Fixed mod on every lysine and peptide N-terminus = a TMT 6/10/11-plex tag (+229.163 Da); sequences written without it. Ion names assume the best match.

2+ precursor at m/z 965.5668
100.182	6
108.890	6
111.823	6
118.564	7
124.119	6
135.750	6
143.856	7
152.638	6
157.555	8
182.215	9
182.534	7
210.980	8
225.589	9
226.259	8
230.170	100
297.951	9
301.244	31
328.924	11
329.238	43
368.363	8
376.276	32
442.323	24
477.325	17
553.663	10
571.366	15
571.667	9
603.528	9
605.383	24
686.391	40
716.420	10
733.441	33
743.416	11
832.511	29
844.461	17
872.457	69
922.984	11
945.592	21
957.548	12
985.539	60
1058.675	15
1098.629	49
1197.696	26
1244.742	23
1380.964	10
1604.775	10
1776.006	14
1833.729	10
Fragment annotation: whole tag (230.170), a1 (301.244), b1 (329.238), y1 (376.276), b2 (442.323), y2 (477.325), b3 (571.366), y3 (605.383), b4 (686.391), y4-17 (716.420), y4 (733.441), b5 (743.416), y5 (832.511), a6 (844.461), b6 (872.457), y6 (945.592), a7 (957.548), b7 (985.539), y7 (1058.675), b8 (1098.629), b9 (1197.696), y9 (1244.742)
Putative IDs: {"VLEDGELLVQQTK": "99%"}
Modifications: only the fixed ones
Formula: C80[13C]8H150N18[15N]2O27
Mass error: +0.1 ppm
Explained intensity: 77%
Cleavages seen: 12 of 12
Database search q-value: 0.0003
Order not shown by the fragments: none

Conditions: Sample organism: Canis lupus familiaris. Experimental condition: strain: MDCK-II. Enzyme used for proteolysis: trypsin. Data acquired on Orbitrap Fusion Lumos.